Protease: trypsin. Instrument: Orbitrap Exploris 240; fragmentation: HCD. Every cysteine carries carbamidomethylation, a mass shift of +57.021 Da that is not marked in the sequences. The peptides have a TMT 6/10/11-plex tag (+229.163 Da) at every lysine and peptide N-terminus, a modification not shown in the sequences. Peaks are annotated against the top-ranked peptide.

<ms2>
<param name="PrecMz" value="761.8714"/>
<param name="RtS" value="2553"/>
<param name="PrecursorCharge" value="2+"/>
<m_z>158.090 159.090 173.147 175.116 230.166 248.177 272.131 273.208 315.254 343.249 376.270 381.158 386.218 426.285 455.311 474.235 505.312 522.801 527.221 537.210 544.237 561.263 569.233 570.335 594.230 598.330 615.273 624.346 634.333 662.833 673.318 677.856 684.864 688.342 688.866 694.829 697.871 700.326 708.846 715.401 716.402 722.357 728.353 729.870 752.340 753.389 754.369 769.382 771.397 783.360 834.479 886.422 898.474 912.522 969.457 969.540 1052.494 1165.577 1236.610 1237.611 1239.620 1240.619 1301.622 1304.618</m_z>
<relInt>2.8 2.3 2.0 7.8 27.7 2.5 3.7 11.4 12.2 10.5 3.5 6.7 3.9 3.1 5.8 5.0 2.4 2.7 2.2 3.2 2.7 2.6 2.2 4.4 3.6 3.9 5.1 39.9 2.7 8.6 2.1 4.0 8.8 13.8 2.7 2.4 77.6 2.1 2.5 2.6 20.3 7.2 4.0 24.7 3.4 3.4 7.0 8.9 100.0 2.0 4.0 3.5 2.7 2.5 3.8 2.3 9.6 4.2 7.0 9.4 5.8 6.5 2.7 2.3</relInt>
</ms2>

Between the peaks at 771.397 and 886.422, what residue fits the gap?
The gap comes to 115.025. The residue that fits is aspartate (D), residue mass 115.027.

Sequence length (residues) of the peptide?
A total of 11 residues.

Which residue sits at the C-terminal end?
It is arginine (R).

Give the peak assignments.
- y1 +R, 175.116
- y4 +GQN, 474.235
- y5 +S, 561.263
- y7 +PL, 771.397
- y8 +D, 886.422
- b1 +L, 343.249
- b4 +M[+15.9949]M[+15.9949]D, 752.340
- y1-NH3, 158.090
- y2-NH3, 272.131
- y5-NH3, 544.237
- y7-H2O, 753.389
- y7-NH3, 754.369
- y9-CH4SO, 969.457
- b2-CH4SO, 426.285
- b4-CH4SO, 688.342
- b6-CH4SO, 898.474
- a1, 315.254
- precursor-CH4SO 2+, 729.870
- cleaved tag, 230.166

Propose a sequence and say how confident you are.
LM[+15.9949]M[+15.9949]DPLSGQNR
Posterior probability: 0.99

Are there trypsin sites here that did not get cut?
Count: 0.

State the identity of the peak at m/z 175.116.
m/z 175.116, ion y1, the last residue (R), charge 1+.

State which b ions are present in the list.
b1 and b4.